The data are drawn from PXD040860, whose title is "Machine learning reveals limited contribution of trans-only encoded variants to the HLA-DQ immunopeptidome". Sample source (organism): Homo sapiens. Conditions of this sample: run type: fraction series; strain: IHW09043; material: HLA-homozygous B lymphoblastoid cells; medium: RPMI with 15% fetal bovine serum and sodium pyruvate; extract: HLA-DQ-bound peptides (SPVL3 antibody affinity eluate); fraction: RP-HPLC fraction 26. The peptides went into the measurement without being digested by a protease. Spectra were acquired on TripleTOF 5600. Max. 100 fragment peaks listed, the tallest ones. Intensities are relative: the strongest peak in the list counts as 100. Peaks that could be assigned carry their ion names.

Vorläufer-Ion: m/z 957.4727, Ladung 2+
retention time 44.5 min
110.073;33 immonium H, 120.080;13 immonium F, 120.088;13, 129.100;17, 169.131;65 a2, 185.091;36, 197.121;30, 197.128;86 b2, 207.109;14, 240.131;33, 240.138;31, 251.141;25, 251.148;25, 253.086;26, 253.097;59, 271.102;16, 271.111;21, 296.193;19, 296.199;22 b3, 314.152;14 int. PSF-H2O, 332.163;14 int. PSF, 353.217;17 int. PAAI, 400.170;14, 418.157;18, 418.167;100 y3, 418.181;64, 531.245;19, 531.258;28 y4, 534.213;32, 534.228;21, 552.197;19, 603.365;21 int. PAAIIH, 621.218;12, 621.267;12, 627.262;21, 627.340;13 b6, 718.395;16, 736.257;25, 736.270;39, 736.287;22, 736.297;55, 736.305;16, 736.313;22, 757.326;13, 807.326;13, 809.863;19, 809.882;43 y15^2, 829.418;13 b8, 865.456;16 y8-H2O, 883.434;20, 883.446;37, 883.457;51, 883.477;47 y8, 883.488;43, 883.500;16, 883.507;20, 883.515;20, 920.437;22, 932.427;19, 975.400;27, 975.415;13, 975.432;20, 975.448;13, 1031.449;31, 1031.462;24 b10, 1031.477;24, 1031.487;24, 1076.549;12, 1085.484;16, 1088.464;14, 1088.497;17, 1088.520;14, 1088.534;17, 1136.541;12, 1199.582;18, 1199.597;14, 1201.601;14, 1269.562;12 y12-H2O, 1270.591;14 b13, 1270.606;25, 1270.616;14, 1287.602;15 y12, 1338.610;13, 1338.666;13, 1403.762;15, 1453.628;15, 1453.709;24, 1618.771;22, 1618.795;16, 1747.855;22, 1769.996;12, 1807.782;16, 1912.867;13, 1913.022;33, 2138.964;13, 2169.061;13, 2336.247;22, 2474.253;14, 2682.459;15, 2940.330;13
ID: VPVPSFSDSDPAAIIHDF [very likely, 90%]
PTMs: none
Molecular formula: C88H128N20O28